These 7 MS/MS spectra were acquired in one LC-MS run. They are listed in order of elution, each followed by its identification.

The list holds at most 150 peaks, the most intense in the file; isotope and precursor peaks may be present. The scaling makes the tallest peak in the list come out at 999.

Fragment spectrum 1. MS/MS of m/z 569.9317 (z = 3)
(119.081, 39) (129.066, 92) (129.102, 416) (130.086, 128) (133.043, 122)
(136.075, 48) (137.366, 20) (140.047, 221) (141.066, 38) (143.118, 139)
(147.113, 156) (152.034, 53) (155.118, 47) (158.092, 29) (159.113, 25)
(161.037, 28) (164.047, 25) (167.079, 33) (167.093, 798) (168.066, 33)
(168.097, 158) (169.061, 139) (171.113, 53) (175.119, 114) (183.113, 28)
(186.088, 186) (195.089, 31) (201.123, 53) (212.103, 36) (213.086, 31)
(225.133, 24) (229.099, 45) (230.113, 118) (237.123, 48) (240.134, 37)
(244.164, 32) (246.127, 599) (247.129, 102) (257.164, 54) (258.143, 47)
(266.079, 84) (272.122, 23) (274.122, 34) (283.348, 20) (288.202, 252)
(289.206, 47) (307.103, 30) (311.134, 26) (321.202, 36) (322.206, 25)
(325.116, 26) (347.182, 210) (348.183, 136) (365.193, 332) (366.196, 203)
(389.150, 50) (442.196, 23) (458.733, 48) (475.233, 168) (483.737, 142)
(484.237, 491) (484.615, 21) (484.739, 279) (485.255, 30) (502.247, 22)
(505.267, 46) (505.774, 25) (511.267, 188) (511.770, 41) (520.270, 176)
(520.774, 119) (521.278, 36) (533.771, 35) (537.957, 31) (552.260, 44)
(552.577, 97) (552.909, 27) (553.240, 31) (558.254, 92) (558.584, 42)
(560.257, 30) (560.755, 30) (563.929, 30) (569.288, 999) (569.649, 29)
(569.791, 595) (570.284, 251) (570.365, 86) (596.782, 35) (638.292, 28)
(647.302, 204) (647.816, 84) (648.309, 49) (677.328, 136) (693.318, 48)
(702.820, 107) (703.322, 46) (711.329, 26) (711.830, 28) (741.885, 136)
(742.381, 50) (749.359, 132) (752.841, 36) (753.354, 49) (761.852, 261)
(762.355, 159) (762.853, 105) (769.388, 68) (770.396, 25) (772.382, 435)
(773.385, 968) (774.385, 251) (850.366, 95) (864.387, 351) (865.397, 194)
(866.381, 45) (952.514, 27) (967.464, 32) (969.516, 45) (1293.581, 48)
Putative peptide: GQTQTEEEKGTWGEK
Assignment confidence: high, 99%
Modified residues: none; Cleavages seen: 7 of 14; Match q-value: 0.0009; From protein: Spartin (NEMVEDRAFT_v1g240041, A7RQX2); Location: 284-298; Protein's organism: Nematostella vectensis
Annotation: 147.113: y1, 167.093: y3²⁺, 677.328: y6, 596.782: y10²⁺, 1293.581: y11, 647.302: y11²⁺, 711.329: y12²⁺, 761.852: y13²⁺, 186.088: b2, 129.102: y1-H2O, 130.086: y1-NH3, 258.143: y2-H2O, 458.733: y8-H2O²⁺, 638.292: y11-H2O²⁺, 702.820: y12-NH3²⁺, 752.841: y13-H2O²⁺, 753.354: y13-NH3²⁺, 169.061: b2-NH3, 158.092: a2, 563.929: precursor-H2O³⁺, 703.322: y12-NH3²⁺ isotope, 711.830: y12²⁺ isotope, 762.355: y13²⁺ isotope, 762.853: y13²⁺ 2nd isotope

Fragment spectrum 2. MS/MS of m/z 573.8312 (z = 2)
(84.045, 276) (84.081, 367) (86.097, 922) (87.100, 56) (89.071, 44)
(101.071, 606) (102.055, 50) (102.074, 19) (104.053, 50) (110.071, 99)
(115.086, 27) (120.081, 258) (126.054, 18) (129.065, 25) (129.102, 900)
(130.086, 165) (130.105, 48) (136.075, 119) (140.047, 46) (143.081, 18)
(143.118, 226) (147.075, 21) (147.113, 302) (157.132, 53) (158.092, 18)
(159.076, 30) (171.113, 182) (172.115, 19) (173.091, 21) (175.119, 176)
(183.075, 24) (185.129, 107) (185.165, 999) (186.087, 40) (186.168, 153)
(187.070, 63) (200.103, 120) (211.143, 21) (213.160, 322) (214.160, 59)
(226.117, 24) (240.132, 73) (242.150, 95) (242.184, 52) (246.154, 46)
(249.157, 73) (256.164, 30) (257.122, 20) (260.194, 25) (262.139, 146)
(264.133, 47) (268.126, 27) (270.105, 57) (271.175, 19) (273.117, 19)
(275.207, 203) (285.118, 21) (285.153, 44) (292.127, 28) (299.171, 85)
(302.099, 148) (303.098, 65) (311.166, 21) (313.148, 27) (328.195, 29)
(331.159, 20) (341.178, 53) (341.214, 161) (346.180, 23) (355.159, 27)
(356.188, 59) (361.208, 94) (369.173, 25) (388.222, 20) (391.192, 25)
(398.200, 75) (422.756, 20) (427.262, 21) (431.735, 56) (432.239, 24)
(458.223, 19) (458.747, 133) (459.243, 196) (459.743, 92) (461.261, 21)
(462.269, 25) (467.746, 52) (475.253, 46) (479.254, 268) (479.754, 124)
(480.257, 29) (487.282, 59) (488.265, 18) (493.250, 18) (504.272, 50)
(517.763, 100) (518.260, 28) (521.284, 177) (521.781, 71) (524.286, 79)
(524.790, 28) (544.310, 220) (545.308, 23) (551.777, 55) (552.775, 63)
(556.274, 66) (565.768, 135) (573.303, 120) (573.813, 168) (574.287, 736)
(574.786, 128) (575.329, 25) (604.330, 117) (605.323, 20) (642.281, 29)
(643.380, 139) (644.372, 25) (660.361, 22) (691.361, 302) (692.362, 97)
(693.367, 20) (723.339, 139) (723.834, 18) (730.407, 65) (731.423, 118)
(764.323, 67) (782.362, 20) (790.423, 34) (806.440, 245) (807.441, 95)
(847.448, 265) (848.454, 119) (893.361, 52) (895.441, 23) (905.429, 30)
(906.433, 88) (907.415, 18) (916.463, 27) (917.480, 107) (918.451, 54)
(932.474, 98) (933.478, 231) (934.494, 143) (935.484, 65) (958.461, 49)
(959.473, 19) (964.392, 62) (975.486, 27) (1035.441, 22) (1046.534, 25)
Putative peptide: VLQYVGPDKK
Assignment confidence: high, 99%
Modified residues: none; Cleavages seen: 8 of 9; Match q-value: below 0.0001; From protein: Uncharacterized protein (NEMVEDRAFT_v1g186779, A7S7Y8); Location: 117-126; Protein's organism: Nematostella vectensis
Annotation: 147.113: y1, 275.207: y2, 487.282: y4, 544.310: y5, 643.380: y6, 806.440: y7, 934.494: y8, 467.746: y8²⁺, 524.286: y9²⁺, 213.160: b2, 341.214: b3, 504.272: b4, 660.361: b6, 129.102: y1-H2O, 130.086: y1-NH3, 917.480: y8-NH3, 458.747: y8-H2O²⁺, 459.243: y8-NH3²⁺, 185.165: a2, 270.105: int. GPD, 341.178: int. PDK, 369.173: int. VGPD, 398.200: int. GPDK, 84.045: Imm-Q-NH3, 84.081: Imm-K-NH3, 86.097: Imm-L/I, 101.071: Imm-Q, 136.075: Imm-Y, 87.100: Imm-L/I isotope, 102.074: Imm-Q isotope, 130.105: y1-H2O isotope, 186.168: a2 isotope, 214.160: b2 isotope, 459.743: y8-NH3²⁺ isotope, 524.790: y9²⁺ isotope, 807.441: y7 isotope
Likely also present: VAQGVSGSVVDK (2+, m/z 573.31): 171.113: b2, 262.139: y2, 299.171: b3, 361.208: y3, 604.330: y6, 691.361: y7, 790.423: y8, 847.448: y9

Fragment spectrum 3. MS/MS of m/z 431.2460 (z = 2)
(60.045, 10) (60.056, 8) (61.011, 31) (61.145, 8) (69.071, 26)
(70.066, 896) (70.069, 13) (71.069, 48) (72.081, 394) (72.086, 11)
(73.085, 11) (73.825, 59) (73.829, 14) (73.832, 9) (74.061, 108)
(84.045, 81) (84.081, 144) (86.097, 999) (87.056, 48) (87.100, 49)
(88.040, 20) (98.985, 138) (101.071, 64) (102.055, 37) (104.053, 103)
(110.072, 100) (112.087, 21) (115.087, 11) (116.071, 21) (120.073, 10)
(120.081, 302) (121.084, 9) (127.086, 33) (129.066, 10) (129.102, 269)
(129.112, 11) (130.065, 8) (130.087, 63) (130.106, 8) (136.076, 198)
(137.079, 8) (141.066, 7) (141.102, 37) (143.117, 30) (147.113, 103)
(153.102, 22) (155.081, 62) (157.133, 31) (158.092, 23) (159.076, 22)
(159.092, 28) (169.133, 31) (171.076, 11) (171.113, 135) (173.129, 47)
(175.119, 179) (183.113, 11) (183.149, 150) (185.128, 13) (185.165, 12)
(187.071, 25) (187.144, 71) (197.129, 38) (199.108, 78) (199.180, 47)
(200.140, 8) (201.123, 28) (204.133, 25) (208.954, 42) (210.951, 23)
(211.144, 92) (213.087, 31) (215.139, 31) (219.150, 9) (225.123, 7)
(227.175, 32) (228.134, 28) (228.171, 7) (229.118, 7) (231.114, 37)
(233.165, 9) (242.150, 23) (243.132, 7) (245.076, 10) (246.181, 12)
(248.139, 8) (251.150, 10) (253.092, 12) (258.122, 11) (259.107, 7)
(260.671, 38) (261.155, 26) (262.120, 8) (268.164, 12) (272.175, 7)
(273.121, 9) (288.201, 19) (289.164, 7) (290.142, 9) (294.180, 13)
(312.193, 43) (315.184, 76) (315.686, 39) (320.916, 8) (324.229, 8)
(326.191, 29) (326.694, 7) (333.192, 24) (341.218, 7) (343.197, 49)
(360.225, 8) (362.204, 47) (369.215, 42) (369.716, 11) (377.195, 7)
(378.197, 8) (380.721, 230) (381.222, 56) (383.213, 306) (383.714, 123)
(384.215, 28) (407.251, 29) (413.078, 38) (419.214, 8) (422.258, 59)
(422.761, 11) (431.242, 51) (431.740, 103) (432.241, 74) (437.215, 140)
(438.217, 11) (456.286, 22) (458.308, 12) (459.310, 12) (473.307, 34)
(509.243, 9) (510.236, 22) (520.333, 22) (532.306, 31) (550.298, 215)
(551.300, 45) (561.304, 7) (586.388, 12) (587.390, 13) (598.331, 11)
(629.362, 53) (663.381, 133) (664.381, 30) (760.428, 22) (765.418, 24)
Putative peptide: TPLLFDR
Assignment confidence: high, 99%
Modified residues: none; Cleavages seen: 6 of 6; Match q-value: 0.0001; From protein: tRNA (cytosine(34)-C(5))-methyltransferase (NEMVEDRAFT_v1g20689, A7SAM8); Location: 220-226; Protein's organism: Nematostella vectensis
Annotation: 175.119: y1, 290.142: y2, 437.215: y3, 550.298: y4, 663.381: y5, 760.428: y6, 380.721: y6²⁺, 199.108: b2, 312.193: b3, 158.092: y1-NH3, 273.121: y2-NH3, 294.180: b3-H2O, 74.061: a1, 171.113: a2, 431.242: precursor²⁺, 183.149: int. PL-CO, 199.180: int. LL-CO, 211.144: int. PL, 227.175: int. LL, 324.229: int. PLL, 70.066: Imm-P, 86.097: Imm-L/I, 88.040: Imm-D, 112.087: Imm-R-NH3, 120.081: Imm-F, 129.112: Imm-R, 71.069: Imm-P isotope, 87.100: Imm-L/I isotope, 121.084: Imm-F isotope, 381.222: y6²⁺ isotope, 438.217: y3 isotope, 551.300: y4 isotope, 664.381: y5 isotope

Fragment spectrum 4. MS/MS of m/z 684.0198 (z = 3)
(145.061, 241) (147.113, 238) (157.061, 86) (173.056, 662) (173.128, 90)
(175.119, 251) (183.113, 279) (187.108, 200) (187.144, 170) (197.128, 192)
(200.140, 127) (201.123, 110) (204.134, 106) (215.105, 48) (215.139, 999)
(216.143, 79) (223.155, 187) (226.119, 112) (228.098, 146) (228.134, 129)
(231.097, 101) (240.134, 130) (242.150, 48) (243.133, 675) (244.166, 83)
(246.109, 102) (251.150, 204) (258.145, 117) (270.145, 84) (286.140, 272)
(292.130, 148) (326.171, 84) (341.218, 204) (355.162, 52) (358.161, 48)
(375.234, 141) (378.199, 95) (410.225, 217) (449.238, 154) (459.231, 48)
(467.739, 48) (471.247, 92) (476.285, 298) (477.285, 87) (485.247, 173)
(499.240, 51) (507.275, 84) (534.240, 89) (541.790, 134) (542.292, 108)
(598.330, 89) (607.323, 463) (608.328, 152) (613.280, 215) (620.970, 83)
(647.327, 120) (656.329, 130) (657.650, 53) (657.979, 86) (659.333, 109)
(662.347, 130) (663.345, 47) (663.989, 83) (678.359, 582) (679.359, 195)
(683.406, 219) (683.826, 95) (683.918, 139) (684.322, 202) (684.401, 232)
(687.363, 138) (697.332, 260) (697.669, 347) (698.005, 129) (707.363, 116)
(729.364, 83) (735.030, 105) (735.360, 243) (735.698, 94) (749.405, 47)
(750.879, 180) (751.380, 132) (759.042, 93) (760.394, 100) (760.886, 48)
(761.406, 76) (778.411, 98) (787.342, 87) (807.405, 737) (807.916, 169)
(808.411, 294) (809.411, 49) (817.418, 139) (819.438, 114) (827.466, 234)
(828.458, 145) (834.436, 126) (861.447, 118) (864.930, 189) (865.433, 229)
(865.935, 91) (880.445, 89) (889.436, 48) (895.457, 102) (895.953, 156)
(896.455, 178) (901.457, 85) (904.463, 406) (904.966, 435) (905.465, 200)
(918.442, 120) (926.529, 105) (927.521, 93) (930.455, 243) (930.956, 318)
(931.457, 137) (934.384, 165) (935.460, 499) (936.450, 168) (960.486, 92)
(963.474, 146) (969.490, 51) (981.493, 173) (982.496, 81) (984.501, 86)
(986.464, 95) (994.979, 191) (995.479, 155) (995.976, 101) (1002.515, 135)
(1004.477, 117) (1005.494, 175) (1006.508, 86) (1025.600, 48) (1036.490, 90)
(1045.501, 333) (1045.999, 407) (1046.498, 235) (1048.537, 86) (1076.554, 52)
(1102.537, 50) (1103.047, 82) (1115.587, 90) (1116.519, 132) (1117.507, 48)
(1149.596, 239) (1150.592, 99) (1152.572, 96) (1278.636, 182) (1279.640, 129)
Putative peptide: LESSLNKETLQEAMTSLR
Assignment confidence: high, 99%
Modified residues: none; Cleavages seen: 13 of 17; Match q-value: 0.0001; From protein: Serpin domain-containing protein (NEMVEDRAFT_v1g186693, A7S7S1); Location: 243-260; Protein's organism: Nematostella vectensis
Annotation: 175.119: y1, 375.234: y3, 476.285: y4, 607.323: y5, 678.359: y6, 807.405: y7, 935.460: y8, 1048.537: y9, 1149.596: y10, 1278.636: y11, 760.886: y13²⁺, 817.418: y14²⁺, 904.463: y16²⁺, 243.133: b2, 901.457: b8, 1002.515: b9, 1115.587: b10, 918.442: y8-NH3, 459.231: y8-H2O²⁺, 895.457: y16-H2O²⁺, 895.953: y16-NH3²⁺, 960.486: y17-NH3²⁺, 378.199: b7-NH3²⁺, 984.501: b9-H2O, 215.139: a2, 216.143: a2 isotope, 477.285: y4 isotope, 608.328: y5 isotope, 679.359: y6 isotope, 808.411: y7 isotope, 809.411: y7 2nd isotope, 896.455: y16-NH3²⁺ isotope, 904.966: y16²⁺ isotope, 905.465: y16²⁺ 2nd isotope, 1150.592: y10 isotope, 1279.640: y11 isotope

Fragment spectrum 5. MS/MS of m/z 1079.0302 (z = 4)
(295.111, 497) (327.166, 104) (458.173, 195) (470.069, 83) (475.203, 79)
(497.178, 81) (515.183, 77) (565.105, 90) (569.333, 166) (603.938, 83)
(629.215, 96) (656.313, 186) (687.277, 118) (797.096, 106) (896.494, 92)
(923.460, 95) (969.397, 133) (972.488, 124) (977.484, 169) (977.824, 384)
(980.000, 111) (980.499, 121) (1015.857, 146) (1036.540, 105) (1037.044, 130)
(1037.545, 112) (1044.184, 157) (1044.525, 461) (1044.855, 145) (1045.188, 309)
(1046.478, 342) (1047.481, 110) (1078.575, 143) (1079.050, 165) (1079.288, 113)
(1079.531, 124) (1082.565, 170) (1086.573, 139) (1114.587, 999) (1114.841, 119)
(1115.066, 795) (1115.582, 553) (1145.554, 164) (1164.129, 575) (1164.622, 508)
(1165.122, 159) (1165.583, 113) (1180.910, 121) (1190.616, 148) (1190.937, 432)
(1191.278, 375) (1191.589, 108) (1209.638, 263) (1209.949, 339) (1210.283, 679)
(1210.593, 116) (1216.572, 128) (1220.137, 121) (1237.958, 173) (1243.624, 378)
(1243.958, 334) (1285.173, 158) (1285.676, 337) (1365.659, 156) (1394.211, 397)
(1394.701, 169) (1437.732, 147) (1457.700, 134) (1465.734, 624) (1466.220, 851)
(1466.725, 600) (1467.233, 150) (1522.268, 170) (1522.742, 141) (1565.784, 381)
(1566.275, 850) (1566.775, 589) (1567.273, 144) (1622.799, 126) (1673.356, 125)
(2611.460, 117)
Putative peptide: MYYQTGPQTLSLGSGC(cam)NQVGVILHELLHAVGFWHEQSR
Assignment confidence: fairly high, 90%
Modified residues: carbamidomethylation on C16; Cleavages seen: 18 of 37; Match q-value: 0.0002; From protein: Metalloendopeptidase (NEMVEDRAFT_v1g92285, A7RSP5); Location: 51-88; Protein's organism: Nematostella vectensis
Annotation: 656.313: y5, 1046.478: y8, 1145.554: y9, 1216.572: y10, 923.460: y15²⁺, 980.000: y16²⁺, 1036.540: y17²⁺, 1114.587: y19²⁺, 1164.129: y20²⁺, 1285.173: y22²⁺, 1465.734: y26²⁺, 977.484: y26³⁺, 1522.268: y27²⁺, 1565.784: y28²⁺, 1044.184: y28³⁺, 1190.616: y32³⁺, 295.111: b2, 458.173: b3, 687.277: b5, 969.397: b8, 1365.659: b12-H2O, 327.166: int. PQT, 977.824: y26³⁺ isotope, 980.499: y16²⁺ isotope, 1037.044: y17²⁺ isotope, 1037.545: y17²⁺ 2nd isotope, 1044.525: y28³⁺ isotope, 1044.855: y28³⁺ 2nd isotope, 1045.188: y28³⁺ 3rd isotope, 1047.481: y8 isotope, 1164.622: y20²⁺ isotope, 1165.122: y20²⁺ 2nd isotope, 1285.676: y22²⁺ isotope, 1566.275: y28²⁺ isotope, 1566.775: y28²⁺ 2nd isotope, 1567.273: y28²⁺ 3rd isotope

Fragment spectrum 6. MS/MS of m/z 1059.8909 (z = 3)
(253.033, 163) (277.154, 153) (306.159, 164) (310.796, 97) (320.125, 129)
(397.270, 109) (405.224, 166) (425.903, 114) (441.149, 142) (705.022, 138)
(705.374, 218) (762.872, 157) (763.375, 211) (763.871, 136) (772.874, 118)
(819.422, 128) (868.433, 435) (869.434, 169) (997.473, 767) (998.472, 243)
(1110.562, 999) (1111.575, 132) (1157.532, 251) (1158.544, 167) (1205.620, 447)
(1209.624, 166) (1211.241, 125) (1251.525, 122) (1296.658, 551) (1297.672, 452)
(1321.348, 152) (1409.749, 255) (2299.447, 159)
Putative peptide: LYLADKDMGVVSYSLLLSVLEYQTAVMR
Assignment confidence: fairly high, 90%
Modified residues: none; Cleavages seen: 12 of 27; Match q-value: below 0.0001; From protein: Coatomer subunit beta' (NEMVEDRAFT_v1g239070, A7RL77); Location: 572-599; Protein's organism: Nematostella vectensis
Annotation: 306.159: y2, 405.224: y3, 705.374: y6, 868.433: y7, 997.473: y8, 1110.562: y9, 1209.624: y10, 1296.658: y11, 1409.749: y12, 277.154: b2, 819.422: b7, 1205.620: b11, 762.872: b14-H2O²⁺, 763.375: b14-H2O²⁺ isotope, 763.871: b14-H2O²⁺ 2nd isotope, 869.434: y7 isotope, 998.472: y8 isotope, 1111.575: y9 isotope, 1297.672: y11 isotope

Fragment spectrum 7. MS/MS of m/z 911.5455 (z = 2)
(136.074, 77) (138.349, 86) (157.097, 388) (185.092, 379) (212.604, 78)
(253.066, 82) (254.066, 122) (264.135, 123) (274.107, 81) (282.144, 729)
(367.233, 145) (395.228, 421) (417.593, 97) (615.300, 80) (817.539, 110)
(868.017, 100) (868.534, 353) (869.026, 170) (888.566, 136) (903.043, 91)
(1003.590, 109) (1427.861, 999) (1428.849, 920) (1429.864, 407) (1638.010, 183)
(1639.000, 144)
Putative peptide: SPPLPTLLDAGVLFLLR
Assignment confidence: fairly high, 90%
Modified residues: none; Cleavages seen: 7 of 16; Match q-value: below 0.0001; From protein: RNA polymerase II-associated protein 1 (NEMVEDRAFT_v1g83376, A7RJ67); Location: 227-243; Protein's organism: Nematostella vectensis
Annotation: 817.539: y7, 888.566: y8, 1003.590: y9, 1427.861: y13, 1638.010: y15, 868.017: y16²⁺, 185.092: b2, 282.144: b3, 395.228: b4, 264.135: b3-H2O, 157.097: a2, 367.233: a4, 903.043: precursor-NH3²⁺, 1639.000: y15 isotope

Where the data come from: Sample species: Nematostella vectensis. The proteins had been digested by trypsin. MS instrument: Q Exactive | fragmentation: HCD.